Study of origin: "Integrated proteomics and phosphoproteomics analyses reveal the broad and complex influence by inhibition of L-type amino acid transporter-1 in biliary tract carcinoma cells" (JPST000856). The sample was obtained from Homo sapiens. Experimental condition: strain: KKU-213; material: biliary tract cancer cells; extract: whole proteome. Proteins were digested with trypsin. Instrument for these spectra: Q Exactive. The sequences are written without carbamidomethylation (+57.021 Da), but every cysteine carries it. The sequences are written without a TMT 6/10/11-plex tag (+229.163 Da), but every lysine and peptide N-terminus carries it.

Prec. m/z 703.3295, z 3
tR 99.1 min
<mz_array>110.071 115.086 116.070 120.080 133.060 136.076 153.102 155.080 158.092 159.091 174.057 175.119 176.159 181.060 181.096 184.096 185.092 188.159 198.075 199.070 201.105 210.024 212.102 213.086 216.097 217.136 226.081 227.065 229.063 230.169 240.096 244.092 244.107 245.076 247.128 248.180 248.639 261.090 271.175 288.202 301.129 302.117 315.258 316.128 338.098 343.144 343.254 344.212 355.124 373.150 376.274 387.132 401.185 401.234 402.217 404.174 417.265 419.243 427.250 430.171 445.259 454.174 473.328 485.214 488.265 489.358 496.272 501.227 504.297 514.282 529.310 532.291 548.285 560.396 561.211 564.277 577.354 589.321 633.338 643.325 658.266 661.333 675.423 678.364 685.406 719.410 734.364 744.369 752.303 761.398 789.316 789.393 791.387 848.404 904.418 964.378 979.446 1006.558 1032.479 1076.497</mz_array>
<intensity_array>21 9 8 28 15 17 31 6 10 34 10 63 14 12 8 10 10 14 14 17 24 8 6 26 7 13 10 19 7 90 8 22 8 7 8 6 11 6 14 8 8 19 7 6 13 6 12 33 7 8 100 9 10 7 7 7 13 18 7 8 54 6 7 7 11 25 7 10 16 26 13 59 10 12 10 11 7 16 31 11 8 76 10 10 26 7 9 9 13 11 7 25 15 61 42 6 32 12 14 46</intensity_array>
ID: NTSEQDQPMGGWEMIR
Assignment confidence: firm, 99%
Mods: only the fixed ones | Calculated monoisotopic mass: 2106.9666 Da | Mass error: +0.1 ppm | Matched intensity: 53% | Bond coverage: 15 of 15 | Observed mass: 2106.967 Da
Peak identities: cleaved tag at 230.169, b4 at 661.333, y1 at 175.119, y7 at 848.404, b3 at 532.291, b2 at 445.259, y9 at 1076.497, b6 at 904.418, imm. W at 159.091, b1 at 344.212, y8 at 979.446, a4 at 633.338, b3-H2O at 514.282, b5 at 789.393, internal QD at 244.092, y3 at 419.243, a3 at 504.297, y6 at 791.387, b7 at 1032.479, y2-NH3 at 271.175, a2 at 417.265, b4-H2O at 643.325, a5 at 761.398, y1-NH3 at 158.092, y4 at 548.285, y5 at 734.364, y2 at 288.202, internal PMGGWE at 658.266, internal GGW at 301.129, internal GGWE at 430.171, internal GWE at 373.150, internal GW at 244.107, y3-H2O at 401.234, b2-H2O at 427.250, y3-NH3 at 402.217, internal QD-CO at 216.097, internal WE at 316.128, internal PMGG at 343.144, internal EM at 261.090